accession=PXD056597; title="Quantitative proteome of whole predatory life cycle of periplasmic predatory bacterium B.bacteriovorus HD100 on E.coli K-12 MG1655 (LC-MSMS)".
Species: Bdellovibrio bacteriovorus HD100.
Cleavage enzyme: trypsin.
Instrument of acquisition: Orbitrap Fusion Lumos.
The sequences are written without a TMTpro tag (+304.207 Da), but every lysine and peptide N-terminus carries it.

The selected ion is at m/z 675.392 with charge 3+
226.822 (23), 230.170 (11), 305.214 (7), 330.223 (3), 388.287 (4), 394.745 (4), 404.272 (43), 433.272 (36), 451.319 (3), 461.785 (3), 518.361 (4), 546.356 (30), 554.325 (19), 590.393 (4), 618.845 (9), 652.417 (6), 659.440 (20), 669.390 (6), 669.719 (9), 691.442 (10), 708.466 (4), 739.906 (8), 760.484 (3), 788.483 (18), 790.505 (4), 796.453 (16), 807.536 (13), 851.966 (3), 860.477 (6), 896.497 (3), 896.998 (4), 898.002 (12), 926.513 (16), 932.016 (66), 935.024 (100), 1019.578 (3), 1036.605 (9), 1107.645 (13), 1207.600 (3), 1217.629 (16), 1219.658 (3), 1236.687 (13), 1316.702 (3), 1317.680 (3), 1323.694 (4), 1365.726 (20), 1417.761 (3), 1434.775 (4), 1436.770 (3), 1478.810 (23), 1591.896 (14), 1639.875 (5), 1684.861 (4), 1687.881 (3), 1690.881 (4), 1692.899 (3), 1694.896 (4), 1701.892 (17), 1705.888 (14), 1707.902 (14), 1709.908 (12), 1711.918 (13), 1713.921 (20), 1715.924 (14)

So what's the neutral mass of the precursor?
2023.154 Da, from (m/z − 1.00728) × 3.

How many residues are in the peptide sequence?
12 residues long.

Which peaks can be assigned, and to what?
m/z 708.466: y(3) +TKR
m/z 807.536: y(4) +V
m/z 404.272: y(4)²⁺
m/z 461.785: y(5)²⁺ +D
m/z 1036.605: y(6) +N
m/z 1107.645: y(7) +A
m/z 554.325: y(7)²⁺
m/z 1236.687: y(8) +E
m/z 618.845: y(8)²⁺
m/z 1365.726: y(9) +E
m/z 1478.810: y(10) +L
m/z 739.906: y(10)²⁺
m/z 1591.896: y(11) +I
m/z 796.453: y(11)²⁺
m/z 433.272: b(1) +Q
m/z 546.356: b(2) +I
m/z 659.440: b(3) +L
m/z 788.483: b(4) +E
m/z 1217.629: b(8)
m/z 1316.702: b(9) +V
m/z 590.393: y(2)-NH3
m/z 691.442: y(3)-NH3
m/z 790.505: y(4)-NH3
m/z 1019.578: y(6)-NH3
m/z 1219.658: y(8)-NH3
m/z 518.361: a(2)
m/z 760.484: a(4)
m/z 669.390: precursor-H2O³⁺
m/z 669.719: precursor-NH3³⁺
m/z 305.214: tag ion

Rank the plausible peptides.
  QILEEANDVTKR (confidence 99%)

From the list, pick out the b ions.
b1, b2, b3, b4, b8 and b9.

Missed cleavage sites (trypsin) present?
1 missed, following K11.

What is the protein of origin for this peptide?
ATP synthase subunit b (atpF, Q6MGM3), residues 117 to 128.

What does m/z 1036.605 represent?
That peak, m/z 1036.605, is y(6): the last 6 residues (NDVTKR), charge 1+.